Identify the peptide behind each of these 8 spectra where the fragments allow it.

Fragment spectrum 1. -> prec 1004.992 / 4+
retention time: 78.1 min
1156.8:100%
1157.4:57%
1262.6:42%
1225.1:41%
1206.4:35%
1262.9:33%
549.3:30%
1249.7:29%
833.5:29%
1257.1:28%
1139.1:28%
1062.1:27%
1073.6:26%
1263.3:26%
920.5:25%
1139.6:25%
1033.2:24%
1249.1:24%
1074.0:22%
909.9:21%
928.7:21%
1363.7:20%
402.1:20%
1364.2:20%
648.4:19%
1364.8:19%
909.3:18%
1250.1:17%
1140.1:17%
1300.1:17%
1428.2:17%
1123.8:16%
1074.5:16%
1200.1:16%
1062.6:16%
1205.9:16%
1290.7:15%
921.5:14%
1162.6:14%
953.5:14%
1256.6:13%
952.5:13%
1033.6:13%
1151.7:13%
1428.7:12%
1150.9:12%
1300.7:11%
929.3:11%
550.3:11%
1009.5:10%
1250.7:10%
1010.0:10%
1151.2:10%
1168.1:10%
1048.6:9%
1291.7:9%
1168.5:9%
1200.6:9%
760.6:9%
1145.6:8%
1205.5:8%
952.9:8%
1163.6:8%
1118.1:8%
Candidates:
1) (tmtpro)-LGTDK(tmtpro)C(cam)DNSSMSLQMGYTQGANQSGQVFGLGR picked at isotope +1, probability 0.60
2) (tmtpro)-LGTDK(tmtpro)C(cam)DN(deam)SSMSLQMGYTQGANQSGQVFGLGR, probability 0.25
Interpreted peaks, taking the likeliest candidate:
1156.8:100% "n/a"
1157.4:57% "n/a"
1262.6:42% "n/a"
1225.1:41% "n/a"
1206.4:35% "n/a"
1262.9:33% "n/a"
549.3:30% "y5"
1249.7:29% "n/a"
833.5:29% "y8"
1257.1:28% "n/a"
1139.1:28% "b15^2"
1062.1:27% "n/a"
1073.6:26% "b14^2"
1263.3:26% "n/a"
920.5:25% "y9"
1139.6:25% "n/a"
1033.2:24% "n/a"
1249.1:24% "b17^2"
1074.0:22% "n/a"
909.9:21% "n/a"
928.7:21% "n/a"
1363.7:20% "b19^2"
402.1:20% "y4"
1364.2:20% "n/a"
648.4:19% "y6"
1364.8:19% "n/a"
909.3:18% "n/a"
1250.1:17% "n/a"
1140.1:17% "n/a"
1300.1:17% "n/a"
1428.2:17% "b21^2"
1123.8:16% "n/a"
1074.5:16% "n/a"
1200.1:16% "n/a"
1062.6:16% "n/a"
1205.9:16% "n/a"
1290.7:15% "y13"
921.5:14% "y9 M+1"
1162.6:14% "y11"
953.5:14% "n/a"
1256.6:13% "n/a"
952.5:13% "n/a"
1033.6:13% "n/a"
1151.7:13% "n/a"
1428.7:12% "n/a"
1150.9:12% "n/a"
1300.7:11% "n/a"
929.3:11% "n/a"
550.3:11% "y5 M+1"
1009.5:10% "b13^2"
1250.7:10% "n/a"
1010.0:10% "n/a"
1151.2:10% "n/a"
1168.1:10% "n/a"
1048.6:9% "y10"
1291.7:9% "y13 M+1"
1168.5:9% "n/a"
1200.6:9% "n/a"
760.6:9% "y15^2"
1145.6:8% "y11-NH3"
1205.5:8% "n/a"
952.9:8% "n/a"
1163.6:8% "y11 M+1"
1118.1:8% "n/a"

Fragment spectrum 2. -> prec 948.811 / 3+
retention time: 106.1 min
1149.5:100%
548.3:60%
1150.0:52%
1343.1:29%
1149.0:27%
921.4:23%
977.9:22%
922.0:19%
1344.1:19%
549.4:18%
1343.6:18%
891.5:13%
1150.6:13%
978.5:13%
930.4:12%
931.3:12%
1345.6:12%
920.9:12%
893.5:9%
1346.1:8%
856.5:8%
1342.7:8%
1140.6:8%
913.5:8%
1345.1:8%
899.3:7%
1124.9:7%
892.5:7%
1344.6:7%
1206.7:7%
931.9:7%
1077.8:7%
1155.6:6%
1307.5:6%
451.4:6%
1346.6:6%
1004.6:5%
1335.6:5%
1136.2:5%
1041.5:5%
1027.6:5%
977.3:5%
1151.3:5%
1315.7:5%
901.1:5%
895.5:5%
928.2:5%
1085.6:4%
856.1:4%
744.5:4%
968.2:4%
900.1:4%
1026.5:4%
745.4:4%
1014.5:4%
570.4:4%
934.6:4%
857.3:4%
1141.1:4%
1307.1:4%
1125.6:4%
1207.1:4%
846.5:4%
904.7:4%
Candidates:
1) (tmtpro)-EYFGEFGEIEAIELPMDPK(tmtpro) plus a sodium ion in place of a proton (+21.982 Da), site not determined, probability 0.40
Interpreted peaks:
1149.5:100% "b17^2"
548.3:60% "y2"
1150.0:52% "n/a"
1343.1:29% "n/a"
1149.0:27% "n/a"
921.4:23% "b13^2"
977.9:22% "b14^2"
922.0:19% "n/a"
1344.1:19% "n/a"
549.4:18% "y2 M+1"
1343.6:18% "n/a"
891.5:13% "y5"
1150.6:13% "n/a"
978.5:13% "n/a"
930.4:12% "b5"
931.3:12% "n/a"
1345.6:12% "n/a"
920.9:12% "n/a"
893.5:9% "n/a"
1346.1:8% "n/a"
856.5:8% "n/a"
1342.7:8% "n/a"
1140.6:8% "n/a"
913.5:8% "n/a"
1345.1:8% "n/a"
899.3:7% "n/a"
1124.9:7% "n/a"
892.5:7% "y5 M+1"
1344.6:7% "n/a"
1206.7:7% "n/a"
931.9:7% "n/a"
1077.8:7% "n/a"
1155.6:6% "y7"
1307.5:6% "n/a"
451.4:6% "y1"
1346.6:6% "n/a"
1004.6:5% "y6"
1335.6:5% "n/a"
1136.2:5% "n/a"
1041.5:5% "n/a"
1027.6:5% "n/a"
977.3:5% "n/a"
1151.3:5% "n/a"
1315.7:5% "n/a"
901.1:5% "n/a"
895.5:5% "n/a"
928.2:5% "n/a"
1085.6:4% "n/a"
856.1:4% "y12^2"
744.5:4% "n/a"
968.2:4% "n/a"
900.1:4% "n/a"
1026.5:4% "n/a"
745.4:4% "n/a"
1014.5:4% "n/a"
570.4:4% "n/a"
934.6:4% "n/a"
857.3:4% "n/a"
1141.1:4% "n/a"
1307.1:4% "n/a"
1125.6:4% "n/a"
1207.1:4% "n/a"
846.5:4% "n/a"
904.7:4% "n/a"

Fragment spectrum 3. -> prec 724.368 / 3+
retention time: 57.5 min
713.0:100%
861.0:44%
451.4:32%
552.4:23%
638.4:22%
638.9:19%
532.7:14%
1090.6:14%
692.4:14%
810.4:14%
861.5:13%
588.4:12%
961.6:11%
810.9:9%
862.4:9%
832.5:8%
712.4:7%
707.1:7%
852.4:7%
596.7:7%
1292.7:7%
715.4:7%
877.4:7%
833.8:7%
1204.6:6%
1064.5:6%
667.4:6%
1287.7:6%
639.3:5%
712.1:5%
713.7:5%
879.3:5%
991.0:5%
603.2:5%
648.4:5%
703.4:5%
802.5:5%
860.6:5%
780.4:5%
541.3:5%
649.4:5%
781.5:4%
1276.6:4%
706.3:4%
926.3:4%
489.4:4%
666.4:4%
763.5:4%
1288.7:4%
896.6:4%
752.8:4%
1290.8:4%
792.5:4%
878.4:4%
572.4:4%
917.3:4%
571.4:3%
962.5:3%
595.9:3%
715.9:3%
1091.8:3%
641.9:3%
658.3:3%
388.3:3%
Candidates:
1) (tmtpro)-LAVDEEENADNN(deam)TK(tmtpro), probability 0.60
2) (tmtpro)-LAVDEEENADN(deam)NTK(tmtpro), probability 0.30
3) (tmtpro)-LAVDEEEN(deam)ADNNTK(tmtpro), probability 0.05
Positional isomers that this scan does not fully resolve.
Interpreted peaks, taking the likeliest candidate:
713.0:100% "n/a"
861.0:44% "b13^2"
451.4:32% "y1"
552.4:23% "y2"
638.4:22% "b9^2"
638.9:19% "n/a"
532.7:14% "y7-NH3^2 or y7-H2O^2"
1090.6:14% "b7"
692.4:14% "n/a"
810.4:14% "b12^2"
861.5:13% "n/a"
588.4:12% "b3"
961.6:11% "b6"
810.9:9% "n/a"
862.4:9% "n/a"
832.5:8% "b5"
712.4:7% "n/a"
707.1:7% "n/a"
852.4:7% "n/a"
596.7:7% "n/a"
1292.7:7% "n/a"
715.4:7% "n/a"
877.4:7% "y13^2"
833.8:7% "n/a"
1204.6:6% "b8"
1064.5:6% "n/a"
667.4:6% "y3"
1287.7:6% "n/a"
639.3:5% "n/a"
712.1:5% "n/a"
713.7:5% "n/a"
879.3:5% "n/a"
991.0:5% "n/a"
603.2:5% "n/a"
648.4:5% "n/a"
703.4:5% "n/a"
802.5:5% "n/a"
860.6:5% "n/a"
780.4:5% "n/a"
541.3:5% "y7^2"
649.4:5% "n/a"
781.5:4% "n/a"
1276.6:4% "n/a"
706.3:4% "n/a"
926.3:4% "n/a"
489.4:4% "b2"
666.4:4% "n/a"
763.5:4% "y4-H2O"
1288.7:4% "n/a"
896.6:4% "y5"
752.8:4% "n/a"
1290.8:4% "n/a"
792.5:4% "y11^2"
878.4:4% "n/a"
572.4:4% "n/a"
917.3:4% "n/a"
571.4:3% "n/a"
962.5:3% "b6 M+1"
595.9:3% "n/a"
715.9:3% "n/a"
1091.8:3% "b7 M+1"
641.9:3% "n/a"
658.3:3% "n/a"
388.3:3% "n/a"

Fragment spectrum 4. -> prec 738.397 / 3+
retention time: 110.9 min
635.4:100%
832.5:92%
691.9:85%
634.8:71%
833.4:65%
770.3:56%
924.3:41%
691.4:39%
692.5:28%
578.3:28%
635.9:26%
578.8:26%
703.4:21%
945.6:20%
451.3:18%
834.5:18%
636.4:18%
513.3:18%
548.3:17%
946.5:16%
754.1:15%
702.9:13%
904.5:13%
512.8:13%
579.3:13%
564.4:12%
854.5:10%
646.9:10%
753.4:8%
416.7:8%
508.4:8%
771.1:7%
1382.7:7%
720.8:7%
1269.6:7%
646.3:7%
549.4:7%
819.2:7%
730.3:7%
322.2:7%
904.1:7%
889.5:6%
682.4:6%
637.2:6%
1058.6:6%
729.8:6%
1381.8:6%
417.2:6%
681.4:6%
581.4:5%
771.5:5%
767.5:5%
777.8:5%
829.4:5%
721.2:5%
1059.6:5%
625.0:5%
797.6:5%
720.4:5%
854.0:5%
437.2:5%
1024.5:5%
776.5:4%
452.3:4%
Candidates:
1) (tmtpro)-LAMQEFMILPVGAAN(deam)FR, probability 0.40
Interpreted peaks:
635.4:100% "n/a"
832.5:92% "y8"
691.9:85% "n/a"
634.8:71% "b8^2"
833.4:65% "n/a"
770.3:56% "n/a"
924.3:41% "n/a"
691.4:39% "b9^2"
692.5:28% "n/a"
578.3:28% "n/a"
635.9:26% "n/a"
578.8:26% "n/a"
703.4:21% "n/a"
945.6:20% "y9"
451.3:18% "n/a"
834.5:18% "n/a"
636.4:18% "y6"
513.3:18% "n/a"
548.3:17% "n/a"
946.5:16% "n/a"
754.1:15% "n/a"
702.9:13% "n/a"
904.5:13% "n/a"
512.8:13% "b6^2"
579.3:13% "y5"
564.4:12% "n/a"
854.5:10% "n/a"
646.9:10% "n/a"
753.4:8% "n/a"
416.7:8% "y8^2"
508.4:8% "y4"
771.1:7% "n/a"
1382.7:7% "n/a"
720.8:7% "n/a"
1269.6:7% "n/a"
646.3:7% "n/a"
549.4:7% "n/a"
819.2:7% "n/a"
730.3:7% "n/a"
322.2:7% "y2"
904.1:7% "n/a"
889.5:6% "n/a"
682.4:6% "n/a"
637.2:6% "n/a"
1058.6:6% "y10"
729.8:6% "n/a"
1381.8:6% "b9"
417.2:6% "n/a"
681.4:6% "n/a"
581.4:5% "n/a"
771.5:5% "n/a"
767.5:5% "n/a"
777.8:5% "n/a"
829.4:5% "n/a"
721.2:5% "n/a"
1059.6:5% "y10 M+1"
625.0:5% "n/a"
797.6:5% "y14^2"
720.4:5% "n/a"
854.0:5% "n/a"
437.2:5% "y3"
1024.5:5% "b6"
776.5:4% "n/a"
452.3:4% "n/a"

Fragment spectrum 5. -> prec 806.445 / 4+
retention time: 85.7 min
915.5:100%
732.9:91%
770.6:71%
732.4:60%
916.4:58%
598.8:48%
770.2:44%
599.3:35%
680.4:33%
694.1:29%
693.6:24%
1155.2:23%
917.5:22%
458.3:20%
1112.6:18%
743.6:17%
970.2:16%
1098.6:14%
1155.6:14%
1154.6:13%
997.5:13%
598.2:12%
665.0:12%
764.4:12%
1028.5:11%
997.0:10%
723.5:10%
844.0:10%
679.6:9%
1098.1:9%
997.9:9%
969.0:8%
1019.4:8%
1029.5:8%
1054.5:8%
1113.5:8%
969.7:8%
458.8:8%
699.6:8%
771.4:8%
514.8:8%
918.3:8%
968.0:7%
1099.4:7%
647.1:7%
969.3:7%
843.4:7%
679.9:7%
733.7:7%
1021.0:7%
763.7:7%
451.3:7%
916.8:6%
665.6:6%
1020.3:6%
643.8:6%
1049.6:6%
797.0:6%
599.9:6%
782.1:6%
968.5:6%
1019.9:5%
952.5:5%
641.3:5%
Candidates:
1) (tmtpro)-ASTSLK(tmtpro)PPTADLFTGVLPN(deam)GYNPPR, probability 0.55
2) (tmtpro)-ASTSLK(tmtpro)PPTADLFTGVLPNGYN(deam)PPR, probability 0.20
Positional isomers that this scan does not fully resolve.
Interpreted peaks, taking the likeliest candidate:
915.5:100% "y8"
732.9:91% "n/a"
770.6:71% "n/a"
732.4:60% "n/a"
916.4:58% "y8 M+1"
598.8:48% "b6^2"
770.2:44% "n/a"
599.3:35% "n/a"
680.4:33% "n/a"
694.1:29% "n/a"
693.6:24% "n/a"
1155.2:23% "n/a"
917.5:22% "n/a"
458.3:20% "y8^2"
1112.6:18% "n/a"
743.6:17% "n/a"
970.2:16% "n/a"
1098.6:14% "b16^2"
1155.6:14% "n/a"
1154.6:13% "b17^2"
997.5:13% "n/a"
598.2:12% "n/a"
665.0:12% "n/a"
764.4:12% "b5"
1028.5:11% "y9"
997.0:10% "n/a"
723.5:10% "n/a"
844.0:10% "n/a"
679.6:9% "n/a"
1098.1:9% "n/a"
997.9:9% "n/a"
969.0:8% "n/a"
1019.4:8% "n/a"
1029.5:8% "y9 M+1"
1054.5:8% "n/a"
1113.5:8% "n/a"
969.7:8% "b13^2"
458.8:8% "n/a"
699.6:8% "n/a"
771.4:8% "n/a"
514.8:8% "y9^2"
918.3:8% "n/a"
968.0:7% "n/a"
1099.4:7% "n/a"
647.1:7% "n/a"
969.3:7% "n/a"
843.4:7% "n/a"
679.9:7% "n/a"
733.7:7% "n/a"
1021.0:7% "n/a"
763.7:7% "n/a"
451.3:7% "n/a"
916.8:6% "n/a"
665.6:6% "n/a"
1020.3:6% "n/a"
643.8:6% "n/a"
1049.6:6% "n/a"
797.0:6% "n/a"
599.9:6% "n/a"
782.1:6% "b10^2"
968.5:6% "n/a"
1019.9:5% "n/a"
952.5:5% "n/a"
641.3:5% "n/a"

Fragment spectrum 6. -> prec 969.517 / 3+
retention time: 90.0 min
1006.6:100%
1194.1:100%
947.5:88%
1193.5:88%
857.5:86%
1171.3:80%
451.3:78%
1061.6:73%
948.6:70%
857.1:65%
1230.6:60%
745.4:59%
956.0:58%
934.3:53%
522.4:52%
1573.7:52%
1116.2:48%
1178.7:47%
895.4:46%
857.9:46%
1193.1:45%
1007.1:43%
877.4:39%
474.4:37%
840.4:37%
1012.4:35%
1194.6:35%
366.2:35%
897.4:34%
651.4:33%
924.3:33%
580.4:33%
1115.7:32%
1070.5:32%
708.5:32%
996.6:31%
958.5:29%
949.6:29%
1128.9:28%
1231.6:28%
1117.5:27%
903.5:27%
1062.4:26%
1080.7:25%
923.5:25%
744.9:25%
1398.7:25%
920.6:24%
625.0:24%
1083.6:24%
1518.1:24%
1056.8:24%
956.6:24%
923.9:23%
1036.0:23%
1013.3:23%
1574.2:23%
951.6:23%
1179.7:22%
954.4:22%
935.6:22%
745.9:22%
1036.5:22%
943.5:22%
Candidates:
1) SSGTASSVAFTPLQGLEIVNPQAAEK(tmtpro), probability 0.90
Mods: a TMTpro tag on K26
Calculated monoisotopic mass: 2905.5358 Da
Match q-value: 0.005
Interpreted peaks:
1006.6:100% "y16^2"
1194.1:100% "n/a"
947.5:88% "y6"
1193.5:88% "n/a"
857.5:86% "n/a"
1171.3:80% "n/a"
451.3:78% "y1"
1061.6:73% "y7"
948.6:70% "n/a"
857.1:65% "n/a"
1230.6:60% "n/a"
745.4:59% "n/a"
956.0:58% "y15^2"
934.3:53% "n/a"
522.4:52% "n/a"
1573.7:52% "n/a"
1116.2:48% "n/a"
1178.7:47% "n/a"
895.4:46% "b10"
857.9:46% "n/a"
1193.1:45% "n/a"
1007.1:43% "n/a"
877.4:39% "b10-H2O"
474.4:37% "y6^2"
840.4:37% "n/a"
1012.4:35% "n/a"
1194.6:35% "n/a"
366.2:35% "n/a"
897.4:34% "n/a"
651.4:33% "y3"
924.3:33% "n/a"
580.4:33% "y2"
1115.7:32% "y18^2"
1070.5:32% "n/a"
708.5:32% "n/a"
996.6:31% "b11"
958.5:29% "n/a"
949.6:29% "n/a"
1128.9:28% "b23^2"
1231.6:28% "n/a"
1117.5:27% "n/a"
903.5:27% "n/a"
1062.4:26% "n/a"
1080.7:25% "n/a"
923.5:25% "b19^2"
744.9:25% "n/a"
1398.7:25% "n/a"
920.6:24% "n/a"
625.0:24% "n/a"
1083.6:24% "n/a"
1518.1:24% "n/a"
1056.8:24% "n/a"
956.6:24% "n/a"
923.9:23% "n/a"
1036.0:23% "n/a"
1013.3:23% "n/a"
1574.2:23% "n/a"
951.6:23% "n/a"
1179.7:22% "n/a"
954.4:22% "n/a"
935.6:22% "n/a"
745.9:22% "n/a"
1036.5:22% "n/a"
943.5:22% "n/a"

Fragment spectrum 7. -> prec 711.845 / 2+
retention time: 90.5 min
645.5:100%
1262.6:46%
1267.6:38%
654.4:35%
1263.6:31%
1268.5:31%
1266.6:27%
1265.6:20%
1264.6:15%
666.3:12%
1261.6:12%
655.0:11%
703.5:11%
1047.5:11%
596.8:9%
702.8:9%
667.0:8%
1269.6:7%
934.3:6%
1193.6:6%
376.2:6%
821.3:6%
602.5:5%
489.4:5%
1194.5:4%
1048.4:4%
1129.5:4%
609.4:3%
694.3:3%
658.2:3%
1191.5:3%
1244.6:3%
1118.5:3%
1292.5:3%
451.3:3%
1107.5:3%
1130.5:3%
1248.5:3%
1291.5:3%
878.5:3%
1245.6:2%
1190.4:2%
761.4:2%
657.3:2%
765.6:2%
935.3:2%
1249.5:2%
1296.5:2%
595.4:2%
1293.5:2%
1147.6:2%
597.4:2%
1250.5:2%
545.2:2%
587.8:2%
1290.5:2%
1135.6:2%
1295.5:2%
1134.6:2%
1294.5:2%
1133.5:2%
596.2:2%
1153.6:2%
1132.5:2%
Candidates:
1) (tmtpro)-ALLYLC(cam)GGDD, carrying a sodium ion in place of a proton (+21.982 Da) at an undetermined site, probability 0.40
Interpreted peaks:
645.5:100% "n/a"
1262.6:46% "n/a"
1267.6:38% "b9"
654.4:35% "n/a"
1263.6:31% "n/a"
1268.5:31% "b9 M+1"
1266.6:27% "n/a"
1265.6:20% "n/a"
1264.6:15% "n/a"
666.3:12% "n/a"
1261.6:12% "n/a"
655.0:11% "n/a"
703.5:11% "n/a"
1047.5:11% "y9"
596.8:9% "n/a"
702.8:9% "p-H2O^2"
667.0:8% "n/a"
1269.6:7% "n/a"
934.3:6% "y8"
1193.6:6% "n/a"
376.2:6% "b1"
821.3:6% "y7"
602.5:5% "b3"
489.4:5% "b2"
1194.5:4% "n/a"
1048.4:4% "y9 M+1"
1129.5:4% "n/a"
609.4:3% "n/a"
694.3:3% "n/a"
658.2:3% "y6"
1191.5:3% "n/a"
1244.6:3% "n/a"
1118.5:3% "n/a"
1292.5:3% "n/a"
451.3:3% "n/a"
1107.5:3% "n/a"
1130.5:3% "n/a"
1248.5:3% "n/a"
1291.5:3% "n/a"
878.5:3% "b5"
1245.6:2% "n/a"
1190.4:2% "n/a"
761.4:2% "n/a"
657.3:2% "n/a"
765.6:2% "b4"
935.3:2% "y8 M+1"
1249.5:2% "n/a"
1296.5:2% "n/a"
595.4:2% "n/a"
1293.5:2% "n/a"
1147.6:2% "n/a"
597.4:2% "n/a"
1250.5:2% "n/a"
545.2:2% "y5"
587.8:2% "n/a"
1290.5:2% "n/a"
1135.6:2% "n/a"
1295.5:2% "n/a"
1134.6:2% "n/a"
1294.5:2% "n/a"
1133.5:2% "n/a"
596.2:2% "n/a"
1153.6:2% "n/a"
1132.5:2% "n/a"

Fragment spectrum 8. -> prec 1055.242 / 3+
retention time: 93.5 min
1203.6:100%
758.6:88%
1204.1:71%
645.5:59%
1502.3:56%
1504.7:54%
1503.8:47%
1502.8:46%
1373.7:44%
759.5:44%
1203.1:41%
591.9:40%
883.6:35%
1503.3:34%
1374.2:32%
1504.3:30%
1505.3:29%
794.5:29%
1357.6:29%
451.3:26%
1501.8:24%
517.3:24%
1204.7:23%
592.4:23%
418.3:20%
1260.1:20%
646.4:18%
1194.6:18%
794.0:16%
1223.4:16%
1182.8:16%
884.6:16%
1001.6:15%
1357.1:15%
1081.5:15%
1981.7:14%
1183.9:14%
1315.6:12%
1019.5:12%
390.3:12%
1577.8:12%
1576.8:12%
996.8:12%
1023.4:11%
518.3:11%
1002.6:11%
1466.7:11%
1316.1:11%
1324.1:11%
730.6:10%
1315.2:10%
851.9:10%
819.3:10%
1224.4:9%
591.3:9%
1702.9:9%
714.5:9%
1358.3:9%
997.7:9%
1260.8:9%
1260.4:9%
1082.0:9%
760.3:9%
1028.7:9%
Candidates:
1) (tmtpro)-IVQIPFC(cam)GEIDC(cam)EDWIK(tmtpro)K(tmtpro) picked at isotope +1, probability 0.98
Mods: a TMTpro tag on the N-terminus, carbamidomethylation on C7, carbamidomethylation on C12, a TMTpro tag on K17 and a TMTpro tag on K18
Calculated monoisotopic mass: 3161.7075 Da
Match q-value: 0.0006
Interpreted peaks:
1203.6:100% "y14^2"
758.6:88% "b4"
1204.1:71% "n/a"
645.5:59% "b3"
1502.3:56% "n/a"
1504.7:54% "n/a"
1503.8:47% "n/a"
1502.8:46% "n/a"
1373.7:44% "y17^2"
759.5:44% "b4 M+1"
1203.1:41% "n/a"
591.9:40% "y4^2"
883.6:35% "y2"
1503.3:34% "n/a"
1374.2:32% "n/a"
1504.3:30% "n/a"
1505.3:29% "n/a"
794.5:29% "n/a"
1357.6:29% "n/a"
451.3:26% "y1"
1501.8:24% "n/a"
517.3:24% "b2"
1204.7:23% "n/a"
592.4:23% "n/a"
418.3:20% "b1"
1260.1:20% "y15^2"
646.4:18% "b3 M+1"
1194.6:18% "n/a"
794.0:16% "y7^2"
1223.4:16% "n/a"
1182.8:16% "y4"
884.6:16% "y2 M+1"
1001.6:15% "n/a"
1357.1:15% "b17^2"
1081.5:15% "y12^2"
1981.7:14% "n/a"
1183.9:14% "y4 M+1"
1315.6:12% "n/a"
1019.5:12% "n/a"
390.3:12% "a1"
1577.8:12% "b11 M+1"
1576.8:12% "b11"
996.8:12% "y3"
1023.4:11% "n/a"
518.3:11% "b2 M+1"
1002.6:11% "n/a"
1466.7:11% "n/a"
1316.1:11% "n/a"
1324.1:11% "y16^2"
730.6:10% "a4"
1315.2:10% "y16-NH3^2 or y16-H2O^2"
851.9:10% "n/a"
819.3:10% "n/a"
1224.4:9% "n/a"
591.3:9% "n/a"
1702.9:9% "n/a"
714.5:9% "n/a"
1358.3:9% "n/a"
997.7:9% "y3 M+1"
1260.8:9% "n/a"
1260.4:9% "n/a"
1082.0:9% "n/a"
760.3:9% "n/a"
1028.7:9% "n/a"

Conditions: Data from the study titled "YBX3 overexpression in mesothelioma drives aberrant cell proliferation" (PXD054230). Derived from Homo sapiens. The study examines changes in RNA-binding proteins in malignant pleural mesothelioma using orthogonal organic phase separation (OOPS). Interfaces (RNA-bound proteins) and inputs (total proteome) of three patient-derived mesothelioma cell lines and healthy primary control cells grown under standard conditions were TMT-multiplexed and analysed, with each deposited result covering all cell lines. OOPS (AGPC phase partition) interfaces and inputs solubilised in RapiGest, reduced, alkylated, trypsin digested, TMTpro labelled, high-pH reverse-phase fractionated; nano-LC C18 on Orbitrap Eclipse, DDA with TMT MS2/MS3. The sample: material: cultured cells; mixed conditions: mesothelioma patient-derived cell lines 7T, 8T, 13T and healthy primary control cells. Digestion protease: trypsin. The spectra were recorded with CID fragmentation. The fragment scans are low resolution (about ±0.5 m/z).